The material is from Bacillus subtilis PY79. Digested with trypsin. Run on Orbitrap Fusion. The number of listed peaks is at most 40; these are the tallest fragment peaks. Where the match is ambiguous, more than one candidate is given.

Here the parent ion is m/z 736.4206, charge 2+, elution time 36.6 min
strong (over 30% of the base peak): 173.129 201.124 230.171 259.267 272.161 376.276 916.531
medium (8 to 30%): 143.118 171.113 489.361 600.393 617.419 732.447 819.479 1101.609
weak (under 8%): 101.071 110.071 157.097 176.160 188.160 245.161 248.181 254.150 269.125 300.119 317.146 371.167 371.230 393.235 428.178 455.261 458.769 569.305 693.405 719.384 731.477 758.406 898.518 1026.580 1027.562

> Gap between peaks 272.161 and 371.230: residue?
Gap of 99.069 observed, consistent with residue mass 99.068 for valine (V).

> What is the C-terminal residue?
Residue: lysine (K).

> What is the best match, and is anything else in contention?
TVAVGQPSDQLK[+229.1629] - high

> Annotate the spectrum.
y1 = 376.276, y2 = 489.361, y3 = 617.419, y4 = 732.447, y5 = 819.479, y6 = 916.531, y6 2+ = 458.769, y8 = 1101.609, b2 = 201.124, b3 = 272.161, b4 = 371.230, y3-NH3 = 600.393, y6-H2O = 898.518, y7-H2O = 1026.580, y7-NH3 = 1027.562, b3-H2O = 254.150, a2 = 173.129, internal VA-CO = 143.118, internal VG = 157.097, internal VA = 171.113, internal PSD = 300.119, internal QPSD = 428.178, Imm-Q = 101.071, cleaved tag = 230.171

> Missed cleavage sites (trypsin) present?
Missed cleavages: none.

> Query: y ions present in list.
y1, y2, y3, y4, y5, y6 and y8.

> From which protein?
Uncharacterized peptidase YqhT (yqhT, P54518), residues 227 to 238.

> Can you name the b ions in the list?
b2, b3 and b4.